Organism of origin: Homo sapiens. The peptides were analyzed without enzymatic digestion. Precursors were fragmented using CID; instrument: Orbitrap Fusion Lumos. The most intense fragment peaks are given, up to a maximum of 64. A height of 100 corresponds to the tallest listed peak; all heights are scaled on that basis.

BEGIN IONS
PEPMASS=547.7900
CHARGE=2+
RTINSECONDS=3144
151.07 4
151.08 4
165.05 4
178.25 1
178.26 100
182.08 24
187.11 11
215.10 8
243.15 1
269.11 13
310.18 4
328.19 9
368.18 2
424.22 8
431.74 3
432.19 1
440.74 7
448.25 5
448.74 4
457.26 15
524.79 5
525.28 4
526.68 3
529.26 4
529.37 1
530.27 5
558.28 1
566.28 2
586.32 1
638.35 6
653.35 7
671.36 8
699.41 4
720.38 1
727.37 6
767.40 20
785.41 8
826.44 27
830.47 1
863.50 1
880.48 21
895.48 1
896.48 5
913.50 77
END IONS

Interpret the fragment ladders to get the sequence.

Precursor m/z 547.7900 at 2+ works out to 1093.565 Da neutral mass.

y series, read from the C-terminus, starting from water plus a proton (19.018):
y1 182.08: +163.06 = Y
y2 310.18: +128.10 = K
y3 424.22: +114.04 = N
y5 638.35: +214.13 = perhaps L/I + T (order unknown)
y6 767.40: +129.05 = E
y7 880.48: +113.08 = L/I
Remaining mass between the last y ion and MH+: 214.09 = perhaps D + V (order unknown)

For the b series, read from the N-terminus and start from a proton (1.007):
b2 215.10: +214.09 = perhaps D + V (order unknown)
b3 328.19: +113.09 = L/I
b5 558.28: +230.09 = perhaps E + T, or M + V (order unknown)
b6 671.36: +113.08 = L/I
b7 785.41: +114.05 = N
b8 913.50: +128.09 = K
From the last b ion to the whole peptide (MH+, less water): 163.06 = Y

The complement of y 638.35 lies 101.05 from b 558.28: T

The steps fix <214.09>LETLNKY, where a mass stands for residues that they leave open. L = Leu or Ile.

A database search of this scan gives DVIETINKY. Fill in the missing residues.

214.09 = DV (calculated 214.095)
The peptide's calculated mass is 1093.566 Da.

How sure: 99%
Annotation:
* 182.08 = y1
* 187.11 = a2
* 215.10 = b2
* 243.15 = int NK
* 310.18 = y2
* 328.19 = b3
* 424.22 = y3
* 431.74 = y7-H2O^2
* 440.74 = y7^2
* 448.25 = b8-H2O^2
* 448.74 = b8-NH3^2
* 457.26 = b8^2
* 558.28 = b5
* 638.35 = y5
* 653.35 = b6-H2O
* 671.36 = b6
* 767.40 = y6
* 785.41 = b7
* 880.48 = y7
* 896.48 = b8-NH3
* 913.50 = b8